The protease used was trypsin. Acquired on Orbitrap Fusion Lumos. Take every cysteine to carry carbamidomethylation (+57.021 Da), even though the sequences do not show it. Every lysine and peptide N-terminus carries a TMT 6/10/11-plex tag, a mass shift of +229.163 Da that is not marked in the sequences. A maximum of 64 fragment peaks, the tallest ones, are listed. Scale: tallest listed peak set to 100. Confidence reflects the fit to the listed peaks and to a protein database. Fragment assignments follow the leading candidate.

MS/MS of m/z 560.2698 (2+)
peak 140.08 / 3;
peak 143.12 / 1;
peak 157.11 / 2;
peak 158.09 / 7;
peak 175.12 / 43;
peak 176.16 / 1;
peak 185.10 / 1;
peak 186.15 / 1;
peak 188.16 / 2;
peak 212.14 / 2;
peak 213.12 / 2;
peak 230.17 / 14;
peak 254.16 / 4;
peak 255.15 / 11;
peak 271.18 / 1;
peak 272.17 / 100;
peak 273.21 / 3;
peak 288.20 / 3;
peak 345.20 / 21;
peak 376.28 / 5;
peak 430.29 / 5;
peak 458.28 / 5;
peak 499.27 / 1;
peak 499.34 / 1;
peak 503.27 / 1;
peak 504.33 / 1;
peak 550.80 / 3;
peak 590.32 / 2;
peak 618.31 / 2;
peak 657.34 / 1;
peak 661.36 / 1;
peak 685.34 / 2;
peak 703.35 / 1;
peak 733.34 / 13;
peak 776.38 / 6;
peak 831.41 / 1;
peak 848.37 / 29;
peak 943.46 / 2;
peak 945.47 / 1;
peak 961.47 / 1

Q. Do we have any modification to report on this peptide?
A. No, nothing to report.

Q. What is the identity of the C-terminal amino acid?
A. Arginine [R].

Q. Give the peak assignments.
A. 157.11 y1-H2O, 158.09 y1-NH3, 175.12 y1, 230.17 cleaved tag, 254.16 y2-H2O, 255.15 y2-NH3, 272.17 y2, 345.20 b1, 430.29 a2, 458.28 b2, 590.32 a3, 618.31 b3, 733.34 b4, 848.37 b5

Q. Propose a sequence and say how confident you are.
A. {"DICDDPR": "99%"}

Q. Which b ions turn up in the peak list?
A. b1, b2, b3, b4 and b5.

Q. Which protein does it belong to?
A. Calpain-5 (Capn5, O08688), residues 56 to 62; the same sequence is also encoded elsewhere (other genes: 1).

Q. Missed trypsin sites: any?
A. No, none.